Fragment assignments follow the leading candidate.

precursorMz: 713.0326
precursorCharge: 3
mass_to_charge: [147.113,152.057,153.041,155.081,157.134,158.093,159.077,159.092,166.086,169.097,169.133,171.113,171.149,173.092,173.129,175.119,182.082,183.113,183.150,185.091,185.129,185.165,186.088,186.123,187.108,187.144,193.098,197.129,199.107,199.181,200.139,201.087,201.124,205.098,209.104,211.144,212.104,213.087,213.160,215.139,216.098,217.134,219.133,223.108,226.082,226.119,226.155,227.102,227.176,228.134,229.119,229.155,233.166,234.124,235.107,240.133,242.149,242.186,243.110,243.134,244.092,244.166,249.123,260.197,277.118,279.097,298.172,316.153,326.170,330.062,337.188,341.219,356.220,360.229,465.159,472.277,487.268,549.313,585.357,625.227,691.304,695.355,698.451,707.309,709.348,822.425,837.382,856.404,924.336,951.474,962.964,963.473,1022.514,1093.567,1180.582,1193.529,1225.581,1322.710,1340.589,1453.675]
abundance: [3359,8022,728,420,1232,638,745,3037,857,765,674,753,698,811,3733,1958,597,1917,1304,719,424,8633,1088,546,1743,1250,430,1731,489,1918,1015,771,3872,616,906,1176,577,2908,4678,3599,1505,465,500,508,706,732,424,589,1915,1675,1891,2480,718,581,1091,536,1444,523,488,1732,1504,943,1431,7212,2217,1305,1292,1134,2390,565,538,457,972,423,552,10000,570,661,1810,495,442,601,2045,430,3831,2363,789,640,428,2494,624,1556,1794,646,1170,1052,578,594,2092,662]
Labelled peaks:
147.11,y(1)
185.17,a(2)
213.16,b(2)
242.19,y(2)-H2O
260.20,y(2)
326.17,int IPD
341.22,y(6)-NH3++
360.23,b(3)
472.28,y(4)
585.36,y(5)
698.45,y(6)
837.38,b(7)
962.96,y(17)++
1193.53,b(11)
1340.59,b(12)
Proposed peptide: IVFENPDPSDGFVLIPDLK, carrying a sodium ion in place of a proton (+21.982 Da) at an undetermined site [0.90]

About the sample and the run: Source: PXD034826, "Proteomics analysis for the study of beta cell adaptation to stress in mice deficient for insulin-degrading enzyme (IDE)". Biological source: Mus musculus. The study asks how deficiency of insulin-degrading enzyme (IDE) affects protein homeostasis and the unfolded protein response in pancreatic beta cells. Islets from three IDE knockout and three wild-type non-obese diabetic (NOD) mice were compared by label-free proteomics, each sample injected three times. Conditions of this sample: strain: NOD; material: pancreatic islets. The enzyme used for digestion was trypsin. What were the spectra measured on? timsTOF. Multiply charged fragments may be listed at their singly charged m/z, since the data were charge-deconvoluted.